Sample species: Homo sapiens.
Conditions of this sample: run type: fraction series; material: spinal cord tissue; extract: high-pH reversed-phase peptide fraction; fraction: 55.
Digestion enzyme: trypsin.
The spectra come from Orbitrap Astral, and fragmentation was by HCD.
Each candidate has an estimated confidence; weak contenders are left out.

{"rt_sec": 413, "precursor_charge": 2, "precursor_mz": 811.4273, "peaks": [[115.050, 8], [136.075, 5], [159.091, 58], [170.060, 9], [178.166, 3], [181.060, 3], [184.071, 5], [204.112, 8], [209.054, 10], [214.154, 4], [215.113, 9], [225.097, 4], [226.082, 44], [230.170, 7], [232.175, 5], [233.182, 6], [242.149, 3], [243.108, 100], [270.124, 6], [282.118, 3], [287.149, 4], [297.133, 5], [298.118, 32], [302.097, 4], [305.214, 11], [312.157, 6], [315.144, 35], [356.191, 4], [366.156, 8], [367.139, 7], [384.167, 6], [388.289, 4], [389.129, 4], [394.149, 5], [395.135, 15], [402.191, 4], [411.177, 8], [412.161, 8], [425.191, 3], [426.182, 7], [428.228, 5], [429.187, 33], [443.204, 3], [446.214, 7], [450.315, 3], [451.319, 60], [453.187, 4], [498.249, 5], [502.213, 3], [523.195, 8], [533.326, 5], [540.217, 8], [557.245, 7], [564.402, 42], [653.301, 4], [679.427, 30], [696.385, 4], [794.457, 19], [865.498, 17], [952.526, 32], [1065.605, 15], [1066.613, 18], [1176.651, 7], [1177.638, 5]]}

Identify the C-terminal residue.
Lysine, i.e. K.

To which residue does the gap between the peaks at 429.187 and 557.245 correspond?
The distance between the peaks is 128.058, which fits the residue mass of glutamine (Q), 128.059.

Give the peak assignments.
{"b2+": 243.108, "y1+": 451.319, "Imm-W": 159.091, "b2-NH3+": 226.082, "y2+": 564.402, "int QW": 315.144, "b3+": 429.187, "y6+": 952.526, "y3+": 679.427, "y4+": 794.457, "y7+ isotope": 1066.613, "y5+": 865.498, "y7+": 1065.605, "intact tag": 305.214, "a2+": 215.113, "b3-H2O+": 411.177, "b4-NH3+": 540.217, "b3-NH3+": 412.161, "b4+": 557.245, "y8-NH3+": 1176.651, "int WQL": 428.228, "int ADD": 302.097, "int QW-CO": 287.149, "b2-H2O+": 225.097, "int QL-CO": 214.154, "int SADD": 389.129, "b5-NH3+": 653.301, "int QL": 242.149, "int QWQ": 443.204}

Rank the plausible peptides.
NQWQLSADDLK(tmtpro)
Estimated confidence: 99%
Other possibilities: none close